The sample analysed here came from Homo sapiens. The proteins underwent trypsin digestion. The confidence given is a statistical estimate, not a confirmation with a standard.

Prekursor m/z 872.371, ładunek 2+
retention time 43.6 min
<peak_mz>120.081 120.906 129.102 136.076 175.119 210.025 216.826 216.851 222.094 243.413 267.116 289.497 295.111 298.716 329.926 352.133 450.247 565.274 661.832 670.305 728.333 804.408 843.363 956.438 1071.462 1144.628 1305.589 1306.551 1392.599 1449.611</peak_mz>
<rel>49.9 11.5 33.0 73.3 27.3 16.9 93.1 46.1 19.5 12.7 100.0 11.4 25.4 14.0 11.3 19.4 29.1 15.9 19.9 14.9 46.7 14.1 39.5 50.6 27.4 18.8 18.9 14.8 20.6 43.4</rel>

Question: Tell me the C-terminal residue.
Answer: It is arginine (R).

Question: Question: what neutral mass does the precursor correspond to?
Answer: Take the m/z, subtract 1.00728, multiply what remains by 2, and you get 1742.727 Da.

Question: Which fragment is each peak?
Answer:
* 175.12 = y1
* 450.25 = y3
* 565.27 = y4
* 728.33 = y5
* 843.36 = y6
* 956.44 = y7
* 1071.46 = y8
* 1305.59 = y10
* 1392.60 = y11
* 1449.61 = y12
* 295.11 = b2
* 352.13 = b3
* 267.12 = a2
* 120.08 = imm. F
* 136.08 = imm. Y

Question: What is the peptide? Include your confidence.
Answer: MYGSSFDLDYDFQR - confident

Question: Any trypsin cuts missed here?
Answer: Missed cleavages: none.

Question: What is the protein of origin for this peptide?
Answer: Isoform C1 of Heterogeneous nuclear ribonucleoproteins C1/C2 (HNRNPC, P07910-2), residues 104 to 117.

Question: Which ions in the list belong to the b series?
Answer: b2 and b3.